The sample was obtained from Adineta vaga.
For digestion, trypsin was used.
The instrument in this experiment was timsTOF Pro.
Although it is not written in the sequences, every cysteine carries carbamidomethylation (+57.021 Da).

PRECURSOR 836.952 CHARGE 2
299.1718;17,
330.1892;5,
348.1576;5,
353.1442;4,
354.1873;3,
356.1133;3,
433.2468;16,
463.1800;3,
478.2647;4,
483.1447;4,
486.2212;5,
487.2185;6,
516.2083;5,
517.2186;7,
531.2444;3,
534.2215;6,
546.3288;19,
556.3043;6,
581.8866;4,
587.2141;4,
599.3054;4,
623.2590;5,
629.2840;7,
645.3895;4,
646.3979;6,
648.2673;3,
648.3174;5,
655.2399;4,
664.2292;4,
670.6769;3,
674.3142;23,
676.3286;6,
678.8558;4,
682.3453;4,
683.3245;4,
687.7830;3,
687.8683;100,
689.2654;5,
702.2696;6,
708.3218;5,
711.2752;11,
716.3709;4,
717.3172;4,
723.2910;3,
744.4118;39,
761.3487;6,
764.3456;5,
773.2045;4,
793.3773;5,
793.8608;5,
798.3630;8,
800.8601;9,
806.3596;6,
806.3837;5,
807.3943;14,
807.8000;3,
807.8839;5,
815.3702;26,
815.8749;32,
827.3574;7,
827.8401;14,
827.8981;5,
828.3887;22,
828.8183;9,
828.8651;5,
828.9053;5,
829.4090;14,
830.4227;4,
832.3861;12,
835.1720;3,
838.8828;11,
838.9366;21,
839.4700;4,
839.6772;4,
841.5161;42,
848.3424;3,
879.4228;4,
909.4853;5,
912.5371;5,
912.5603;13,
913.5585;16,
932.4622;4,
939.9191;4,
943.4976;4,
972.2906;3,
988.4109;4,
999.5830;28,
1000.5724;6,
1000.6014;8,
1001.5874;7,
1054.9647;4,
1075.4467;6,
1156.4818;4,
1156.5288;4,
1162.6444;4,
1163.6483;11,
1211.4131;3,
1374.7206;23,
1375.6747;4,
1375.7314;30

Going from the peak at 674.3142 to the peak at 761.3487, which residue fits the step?
Observed 87.0345, residue mass 87.0320, matched to serine (S).

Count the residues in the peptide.
16 residues long.

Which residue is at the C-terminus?
K, lysine.

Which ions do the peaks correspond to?
y4 at 433.2468, y5 at 546.3288, y6 at 645.3895, y8 at 841.5161, y9 at 912.5603, y10 at 999.5830, y11 at 1162.6444, y13 at 1374.7206, y13(2+) at 687.8683, y14(2+) at 744.4118, b3 at 299.1718, b6 at 674.3142, b7 at 761.3487, b8 at 832.3861, y13-18(2+) at 678.8558, b8-17 at 815.3702, internal PDYS at 463.1800, internal PDYSA at 534.2215, y13 13C at 1375.7314

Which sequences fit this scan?
* GQLPDYSAPVVLTQGK (confidence 99%)

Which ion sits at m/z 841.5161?
The peak at m/z 841.5161 is assigned to y8, which represents the last 8 residues (PVVLTQGK), charge 1+.

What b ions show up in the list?
b3, b6, b7 and b8.